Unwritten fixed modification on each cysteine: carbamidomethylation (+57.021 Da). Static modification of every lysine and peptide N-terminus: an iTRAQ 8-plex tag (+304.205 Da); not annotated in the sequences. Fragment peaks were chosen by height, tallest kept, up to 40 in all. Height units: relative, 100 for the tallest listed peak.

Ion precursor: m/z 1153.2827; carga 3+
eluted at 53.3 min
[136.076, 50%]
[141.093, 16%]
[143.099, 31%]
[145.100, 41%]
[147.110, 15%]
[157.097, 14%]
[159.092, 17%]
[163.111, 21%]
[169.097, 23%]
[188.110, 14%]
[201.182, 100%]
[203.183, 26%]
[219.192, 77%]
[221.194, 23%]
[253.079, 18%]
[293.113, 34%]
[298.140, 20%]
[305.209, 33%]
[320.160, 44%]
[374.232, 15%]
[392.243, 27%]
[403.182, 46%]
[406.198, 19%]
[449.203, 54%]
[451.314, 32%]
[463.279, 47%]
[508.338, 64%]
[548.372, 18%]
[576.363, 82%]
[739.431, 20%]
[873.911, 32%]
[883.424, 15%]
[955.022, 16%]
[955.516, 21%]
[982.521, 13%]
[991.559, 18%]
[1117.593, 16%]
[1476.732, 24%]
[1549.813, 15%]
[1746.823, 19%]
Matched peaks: 451.314 is y1 +K, 508.338 is y2 +G, 982.521 is y6, 1549.813 is y11, 991.559 is y12++ +K, 392.243 is b1 +S, 463.279 is b2 +A, 576.363 is b3 +I, 739.431 is b4 +Y, 1117.593 is b8, 1476.732 is b11 +MLD, 955.022 is b12++ +K, 548.372 is a3, 136.076 is Y immonium, 955.516 is b12++ isotope
Call: SAIYGGTYMLDKPIDEIVMEDGK
Est. probability: 90%
PTMs: only the fixed ones | Molecular formula: C133[13C]21H249N34[15N]3O47S2 | Calculated monoisotopic mass: 3456.8289 Da | Share of listed intensity explained: 38% | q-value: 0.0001 | Protein: Rab GDP dissociation inhibitor (C7M84_002614, A0A3R7N6N6) | Protein positions: 223-245 | Specificity: one end was not made by the enzyme

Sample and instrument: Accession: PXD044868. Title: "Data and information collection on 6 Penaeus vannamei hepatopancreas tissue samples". The biological material was derived from Penaeus vannamei. Sample details: material: hepatopancreas; treatment: white spot syndrome virus infection; time: 12 h post infection. Proteolysis was carried out with trypsin. The instrument was Q Exactive HF.